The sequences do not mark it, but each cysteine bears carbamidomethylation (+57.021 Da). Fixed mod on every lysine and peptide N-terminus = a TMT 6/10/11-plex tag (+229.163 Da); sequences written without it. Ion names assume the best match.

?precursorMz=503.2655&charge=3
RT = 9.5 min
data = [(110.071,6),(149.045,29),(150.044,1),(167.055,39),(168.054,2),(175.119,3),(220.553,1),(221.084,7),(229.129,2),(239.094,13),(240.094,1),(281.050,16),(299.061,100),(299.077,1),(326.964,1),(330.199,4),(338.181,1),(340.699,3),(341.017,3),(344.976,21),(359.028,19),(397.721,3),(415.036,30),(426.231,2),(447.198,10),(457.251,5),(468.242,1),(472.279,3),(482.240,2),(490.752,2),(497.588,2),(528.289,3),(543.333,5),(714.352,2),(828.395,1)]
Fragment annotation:
175.119 → y1
457.251 → y5
229.129 → y5++
528.289 → y6
714.352 → y8
828.395 → y9
543.333 → b3
340.699 → b4++
397.721 → b5++
426.231 → b6++
490.752 → b7++
482.240 → b7-NH3++
497.588 → precursor-NH3+++
110.071 → imm(H)
Possible peptides:
#1 LAEHNGEAPGGAR | 90%
Modified residues: only the fixed ones
Mass error: +0.3 ppm
Cleavages seen: 7 of 12

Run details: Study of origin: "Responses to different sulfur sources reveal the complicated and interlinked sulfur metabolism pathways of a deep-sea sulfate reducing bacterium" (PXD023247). Sample species: Oceanidesulfovibrio marinus. Conditions of this sample: run type: fraction series; strain: CS1; material: cells. Enzyme used for proteolysis: trypsin. Run on Q Exactive Plus, fragmented with HCD.